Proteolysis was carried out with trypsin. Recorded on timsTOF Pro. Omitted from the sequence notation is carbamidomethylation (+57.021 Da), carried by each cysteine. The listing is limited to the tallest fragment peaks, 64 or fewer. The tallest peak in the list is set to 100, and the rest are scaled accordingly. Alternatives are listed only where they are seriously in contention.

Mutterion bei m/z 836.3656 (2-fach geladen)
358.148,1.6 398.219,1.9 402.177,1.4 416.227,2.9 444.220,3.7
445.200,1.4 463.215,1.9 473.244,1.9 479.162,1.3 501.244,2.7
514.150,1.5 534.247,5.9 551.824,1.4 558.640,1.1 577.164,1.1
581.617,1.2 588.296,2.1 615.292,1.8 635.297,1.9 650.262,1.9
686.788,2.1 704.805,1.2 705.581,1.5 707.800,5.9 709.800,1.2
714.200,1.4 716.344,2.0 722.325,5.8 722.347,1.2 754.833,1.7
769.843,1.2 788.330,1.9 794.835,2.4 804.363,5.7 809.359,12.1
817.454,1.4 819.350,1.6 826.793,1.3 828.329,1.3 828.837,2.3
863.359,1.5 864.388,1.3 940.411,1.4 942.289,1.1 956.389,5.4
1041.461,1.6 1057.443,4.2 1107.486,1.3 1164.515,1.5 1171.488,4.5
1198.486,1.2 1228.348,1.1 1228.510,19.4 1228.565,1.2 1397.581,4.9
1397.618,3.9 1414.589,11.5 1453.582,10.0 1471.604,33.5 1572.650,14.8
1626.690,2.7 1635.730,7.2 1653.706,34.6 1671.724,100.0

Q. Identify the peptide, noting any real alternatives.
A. VTGWGNTM(+15.99)SSTADSNK
Conf.: confident, 99%

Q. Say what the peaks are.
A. 463.215 (y4) | 534.247 (y5) | 635.297 (y6) | 722.325 (y7) | 809.359 (y8) | 956.389 (y9) | 1057.443 (y10) | 1171.488 (y11) | 1228.510 (y12) | 1414.589 (y13) | 707.800 (y13++) | 1471.604 (y14) | 1572.650 (y15) | 444.220 (b4) | 501.244 (b5) | 615.292 (b6) | 716.344 (b7) | 863.359 (b8) | 445.200 (y4-H2O) | 1107.486 (y11-CH4SO) | 1164.515 (y12-CH4SO) | 1397.581 (y13-NH3) | 1453.582 (y14-H2O) | 416.227 (a4) | 804.363 (p-CH4SO++) | 1671.724 (p) | 358.148 (int WGN) | 402.177 (int TGWG)

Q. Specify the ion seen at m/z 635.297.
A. The ion y6 gives the peak at m/z 635.297; it corresponds to the last 6 residues (TADSNK), charge 1+.

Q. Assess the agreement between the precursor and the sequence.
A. Calc. m/z 836.3676, error -2.4 ppm.